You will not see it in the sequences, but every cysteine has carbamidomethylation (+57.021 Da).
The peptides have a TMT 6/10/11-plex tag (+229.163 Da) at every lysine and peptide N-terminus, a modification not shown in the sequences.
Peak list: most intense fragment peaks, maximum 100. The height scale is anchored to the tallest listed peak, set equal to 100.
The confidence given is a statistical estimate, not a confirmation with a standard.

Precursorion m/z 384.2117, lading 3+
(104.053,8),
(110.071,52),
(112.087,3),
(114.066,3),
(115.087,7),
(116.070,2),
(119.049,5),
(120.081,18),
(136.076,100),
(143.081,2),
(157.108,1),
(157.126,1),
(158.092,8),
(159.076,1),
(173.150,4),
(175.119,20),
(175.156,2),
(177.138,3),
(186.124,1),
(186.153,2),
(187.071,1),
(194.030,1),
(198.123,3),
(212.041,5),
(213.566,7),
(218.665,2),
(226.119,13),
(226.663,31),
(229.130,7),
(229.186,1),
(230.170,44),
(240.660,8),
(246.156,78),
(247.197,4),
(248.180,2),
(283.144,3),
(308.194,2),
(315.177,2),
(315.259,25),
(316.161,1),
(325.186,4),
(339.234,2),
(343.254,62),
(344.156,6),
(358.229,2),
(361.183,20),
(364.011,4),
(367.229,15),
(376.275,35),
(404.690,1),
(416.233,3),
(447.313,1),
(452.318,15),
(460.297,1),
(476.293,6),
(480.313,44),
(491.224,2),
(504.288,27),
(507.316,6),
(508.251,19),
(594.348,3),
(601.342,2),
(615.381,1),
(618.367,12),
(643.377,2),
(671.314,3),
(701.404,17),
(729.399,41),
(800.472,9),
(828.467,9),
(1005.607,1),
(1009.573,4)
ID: LHYFN(deam)AR
Certainty: 0.99
Mods: deamidation on N5; Theoretical neutral mass: 1149.6134 Da; Error: -0.1 ppm; Cleavages seen: 6 of 6; Organism: Homo sapiens; Measured neutral mass: 1149.613 Da; Order not shown by the fragments: none
Labelled peaks:
- y1 +R, 175.119
- y2 +A, 246.156
- y3 +N(deam), 361.183
- y4 +F, 508.251
- y5 +Y, 671.314
- y6 2+ +H, 404.690
- b1 +L, 343.254
- b2 +H, 480.313
- b2 2+, 240.660
- b3 +Y, 643.377
- y1-H2O, 157.108
- y1-NH3, 158.092
- y2-NH3, 229.130
- y3-NH3, 344.156
- y4-NH3, 491.224
- a1, 315.259
- a2, 452.318
- a3, 615.381
- N(deam)A-CO internal, 159.076
- N(deam)A internal, 187.071
- imm. H, 110.071
- imm. R-NH3, 112.087
- imm. F, 120.081
- imm. Y, 136.076
- whole tag, 230.170

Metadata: Taxonomy: Homo sapiens. Sample details: material: esophageal biopsy; multiplexed: Barrett's esophagus, paired adjacent normal and non-Barrett's control biopsies. Digestion: trypsin. Instrument: Q Exactive HF-X. Note that fragments of known charge are reported as if singly charged.